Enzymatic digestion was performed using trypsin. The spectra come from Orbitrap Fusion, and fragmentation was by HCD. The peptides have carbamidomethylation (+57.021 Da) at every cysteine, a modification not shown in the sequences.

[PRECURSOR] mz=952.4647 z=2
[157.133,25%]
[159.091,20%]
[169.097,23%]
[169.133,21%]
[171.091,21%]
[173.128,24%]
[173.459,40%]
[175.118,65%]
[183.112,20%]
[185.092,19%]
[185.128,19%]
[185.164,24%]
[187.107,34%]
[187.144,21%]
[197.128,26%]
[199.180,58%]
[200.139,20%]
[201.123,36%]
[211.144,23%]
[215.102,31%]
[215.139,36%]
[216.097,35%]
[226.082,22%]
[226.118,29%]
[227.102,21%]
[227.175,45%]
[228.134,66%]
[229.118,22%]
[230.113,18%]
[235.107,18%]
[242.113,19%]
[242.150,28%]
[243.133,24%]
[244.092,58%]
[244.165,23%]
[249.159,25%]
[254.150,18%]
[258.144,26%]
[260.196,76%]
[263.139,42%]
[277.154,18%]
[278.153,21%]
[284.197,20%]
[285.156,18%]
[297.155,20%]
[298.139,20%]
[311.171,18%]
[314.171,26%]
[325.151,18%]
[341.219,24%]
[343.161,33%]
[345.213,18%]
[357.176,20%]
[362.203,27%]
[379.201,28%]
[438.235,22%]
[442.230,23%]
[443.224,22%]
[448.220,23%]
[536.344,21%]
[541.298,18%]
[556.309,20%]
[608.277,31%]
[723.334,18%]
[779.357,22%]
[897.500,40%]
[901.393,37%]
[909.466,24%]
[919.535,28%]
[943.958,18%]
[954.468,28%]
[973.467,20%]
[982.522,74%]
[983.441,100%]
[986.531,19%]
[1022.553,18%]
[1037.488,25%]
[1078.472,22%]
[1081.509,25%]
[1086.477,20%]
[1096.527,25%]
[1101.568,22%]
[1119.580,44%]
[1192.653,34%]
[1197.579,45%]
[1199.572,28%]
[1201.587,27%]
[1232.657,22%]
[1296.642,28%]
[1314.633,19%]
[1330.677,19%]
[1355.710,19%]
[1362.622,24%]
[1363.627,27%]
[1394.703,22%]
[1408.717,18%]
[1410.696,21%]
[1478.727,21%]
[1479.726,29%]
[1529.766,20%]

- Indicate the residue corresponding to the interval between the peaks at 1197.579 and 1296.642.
  Measured gap 99.063 versus residue mass 99.068: a match to valine (V).

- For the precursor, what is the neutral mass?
  The calculation (m/z − 1.00728) × 2 returns 1902.915 Da.

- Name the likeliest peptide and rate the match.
  * ENVQHVTLDNLFDTMK 99%

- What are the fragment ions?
  y_2 = 278.153 | y_3 = 379.201 | y_8 = 983.441 | y_9 = 1096.527 | y_10 = 1197.579 | y_11 = 1296.642 | b_2 = 244.092 | b_3 = 343.161 | b_5 = 608.277 | b_12 = 1410.696 | b_2-H2O = 226.082 | b_3-H2O = 325.151 | a_2 = 216.097 | precursor-NH3(2+) = 943.958